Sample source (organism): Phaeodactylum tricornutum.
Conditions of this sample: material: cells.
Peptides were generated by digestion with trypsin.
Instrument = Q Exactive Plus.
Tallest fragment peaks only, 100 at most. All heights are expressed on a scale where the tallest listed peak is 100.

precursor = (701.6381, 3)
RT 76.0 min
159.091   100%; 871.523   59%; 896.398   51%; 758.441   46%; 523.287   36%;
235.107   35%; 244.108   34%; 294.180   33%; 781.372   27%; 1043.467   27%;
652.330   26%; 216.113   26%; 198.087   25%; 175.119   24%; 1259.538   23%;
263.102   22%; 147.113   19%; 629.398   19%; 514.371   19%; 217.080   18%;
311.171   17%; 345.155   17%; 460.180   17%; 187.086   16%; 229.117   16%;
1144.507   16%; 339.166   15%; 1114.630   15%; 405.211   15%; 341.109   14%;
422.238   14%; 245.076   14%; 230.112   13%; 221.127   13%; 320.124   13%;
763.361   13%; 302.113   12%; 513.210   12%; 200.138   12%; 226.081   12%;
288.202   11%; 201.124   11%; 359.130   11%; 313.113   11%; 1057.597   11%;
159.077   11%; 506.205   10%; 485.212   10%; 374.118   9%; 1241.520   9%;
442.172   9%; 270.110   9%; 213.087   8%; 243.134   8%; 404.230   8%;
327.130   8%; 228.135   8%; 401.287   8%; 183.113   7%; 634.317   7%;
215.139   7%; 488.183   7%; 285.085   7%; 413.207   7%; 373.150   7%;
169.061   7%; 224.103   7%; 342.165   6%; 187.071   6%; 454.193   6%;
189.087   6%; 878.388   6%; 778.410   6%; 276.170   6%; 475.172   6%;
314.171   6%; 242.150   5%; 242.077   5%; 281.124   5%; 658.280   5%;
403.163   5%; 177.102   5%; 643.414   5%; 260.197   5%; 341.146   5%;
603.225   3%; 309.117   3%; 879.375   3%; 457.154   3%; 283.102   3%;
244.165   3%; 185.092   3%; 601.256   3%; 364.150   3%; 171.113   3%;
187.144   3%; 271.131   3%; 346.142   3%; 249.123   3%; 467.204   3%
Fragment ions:
y1 147.113
imm(W) 159.091
a3 198.087
b3 226.081
internal GAI 242.150
y2-H2O 276.170
y2 294.180
a4 311.171
internal DFG 320.124
b4 339.166
internal DTF-H2O 346.142
internal DTF 364.150
internal DEE 374.118
internal WDT 403.163
y3-H2O 404.230
y3-NH3 405.211
y3 422.238
b5 454.193
internal GWDT 460.180
internal DFGW 506.205
y4 523.287
b6 601.256
y5-H2O 634.317
y5 652.330
b7 658.280
y6-H2O 763.361
y6 781.372
y7-H2O 878.388
y7-NH3 879.375
y7 896.398
y8 1043.467
y9 1144.507
y10-H2O 1241.520
y10 1259.538
Possible sequences:
  N[Ammonia-loss]GAIDFGWDTFDEETQFK - fair
Observed mass: 2101.892 Da